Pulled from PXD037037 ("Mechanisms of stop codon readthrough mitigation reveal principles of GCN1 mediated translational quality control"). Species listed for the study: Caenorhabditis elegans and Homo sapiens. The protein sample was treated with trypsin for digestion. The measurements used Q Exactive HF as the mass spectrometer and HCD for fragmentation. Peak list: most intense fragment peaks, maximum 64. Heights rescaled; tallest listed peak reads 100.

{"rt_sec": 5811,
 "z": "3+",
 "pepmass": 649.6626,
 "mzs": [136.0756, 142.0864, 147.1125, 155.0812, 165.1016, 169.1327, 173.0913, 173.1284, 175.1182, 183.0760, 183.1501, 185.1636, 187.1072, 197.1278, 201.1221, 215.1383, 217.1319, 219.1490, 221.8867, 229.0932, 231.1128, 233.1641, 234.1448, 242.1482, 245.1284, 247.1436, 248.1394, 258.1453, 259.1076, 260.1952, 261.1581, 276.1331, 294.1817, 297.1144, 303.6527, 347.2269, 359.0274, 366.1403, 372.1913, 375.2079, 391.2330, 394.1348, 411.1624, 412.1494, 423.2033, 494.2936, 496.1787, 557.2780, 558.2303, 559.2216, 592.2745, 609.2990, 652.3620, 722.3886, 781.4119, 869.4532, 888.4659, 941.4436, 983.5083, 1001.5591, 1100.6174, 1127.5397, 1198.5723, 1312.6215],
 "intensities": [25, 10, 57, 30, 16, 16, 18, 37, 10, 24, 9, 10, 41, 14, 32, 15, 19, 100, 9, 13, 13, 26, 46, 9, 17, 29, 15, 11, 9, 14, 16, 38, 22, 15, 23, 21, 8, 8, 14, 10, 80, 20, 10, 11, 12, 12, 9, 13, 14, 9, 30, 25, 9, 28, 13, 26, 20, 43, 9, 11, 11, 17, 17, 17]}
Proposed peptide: VFQFLNAK(+58.01)C(+57.02)ESAFLSK (prob. 0.75)
Matched peaks: 219.1490 -> a2+; 147.1125 -> y1+; 234.1448 -> y2+; 941.4436 -> y8+; 247.1436 -> b2+; 347.2269 -> y3+; 1312.6215 -> y11+; 1198.5723 -> y10+; 1127.5397 -> y9+; 781.4119 -> y7+; 423.2033 -> internal-FQF; 494.2936 -> y4+; 375.2079 -> b3+; 652.3620 -> y6+